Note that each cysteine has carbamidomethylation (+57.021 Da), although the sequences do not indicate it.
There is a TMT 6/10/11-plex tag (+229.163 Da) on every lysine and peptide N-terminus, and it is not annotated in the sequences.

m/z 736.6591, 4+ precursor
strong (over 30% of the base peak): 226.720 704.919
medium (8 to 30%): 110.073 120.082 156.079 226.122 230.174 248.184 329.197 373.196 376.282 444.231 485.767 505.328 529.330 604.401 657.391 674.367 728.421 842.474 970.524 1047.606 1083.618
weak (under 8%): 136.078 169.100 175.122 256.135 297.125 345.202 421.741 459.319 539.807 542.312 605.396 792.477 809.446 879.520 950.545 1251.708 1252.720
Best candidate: EGLQANQLPQFAPSSVPASSTVEK (0.99)
PTMs: only the fixed ones | Mass error: +10.8 ppm | Matched intensity: 49% | Backbone bonds with an ion: 13 of 23 | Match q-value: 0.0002 | Observed mass: 2942.607 Da | Order not fixed by the main ion series: E1-L3, P9-V16, S20-T21
Labelled peaks: 120.08 [imm. F] | 230.17 [tag ion] | 256.14 [internal APS] | 373.20 [internal PQF] | 376.28 [y1] | 444.23 [internal PQFA] | 505.33 [y2] | 529.33 [b3] | 604.40 [y3] | 605.40 [y3 13C] | 657.39 [b4] | 728.42 [b5] | 792.48 [y5] | 809.45 [y14-H2O^2+] | 842.47 [b6] | 879.52 [y6] | 950.55 [y7] | 970.52 [b7] | 1047.61 [y8] | 1083.62 [b8]

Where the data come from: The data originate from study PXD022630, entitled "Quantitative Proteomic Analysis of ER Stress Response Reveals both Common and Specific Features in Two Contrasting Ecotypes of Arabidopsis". The sample was sourced from Arabidopsis thaliana. Recorded for this sample: material: whole seedlings. Digest: trypsin. Instrument = Q Exactive; fragmentation = HCD.